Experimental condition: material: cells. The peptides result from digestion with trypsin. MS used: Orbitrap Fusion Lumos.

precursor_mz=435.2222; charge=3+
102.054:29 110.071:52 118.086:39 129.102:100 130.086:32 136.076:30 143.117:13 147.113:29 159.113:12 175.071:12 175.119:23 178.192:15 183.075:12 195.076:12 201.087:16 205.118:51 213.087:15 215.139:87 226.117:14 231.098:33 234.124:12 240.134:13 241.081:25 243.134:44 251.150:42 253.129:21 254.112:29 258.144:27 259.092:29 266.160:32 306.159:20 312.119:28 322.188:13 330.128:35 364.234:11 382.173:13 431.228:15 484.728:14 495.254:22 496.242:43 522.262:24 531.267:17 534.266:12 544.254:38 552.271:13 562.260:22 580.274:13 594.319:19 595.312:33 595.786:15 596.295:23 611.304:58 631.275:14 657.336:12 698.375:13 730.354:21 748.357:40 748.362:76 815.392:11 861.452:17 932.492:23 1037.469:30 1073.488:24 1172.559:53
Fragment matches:
118.086 y_1 +V
205.118 y_2 +S
611.304 y_5 +KYD
306.159 y_5²⁺
748.362 y_6 +H
861.452 y_7 +L
431.228 y_7²⁺
932.492 y_8 +A
531.267 y_9²⁺ +E
595.786 y_10²⁺ +E
243.134 b_2 +LE
730.354 y_6-H2O
522.262 y_9-H2O²⁺
1172.559 y_10-H2O
215.139 a_2
312.119 int EEA-H2O
322.188 int ALH
330.128 int EEA
544.254 int HKYD
102.054 Imm-E
110.071 Imm-H
136.076 Imm-Y
Proposed sequence: LEEALHKYDSV - very high
Elemental formula: C58H90N14O20
Monoisotopic mass: 1302.6456 Da
Precursor mass error: -0.6 ppm
Backbone bonds with an ion: 8 of 10
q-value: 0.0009
Stretches of unproven order: K7-D9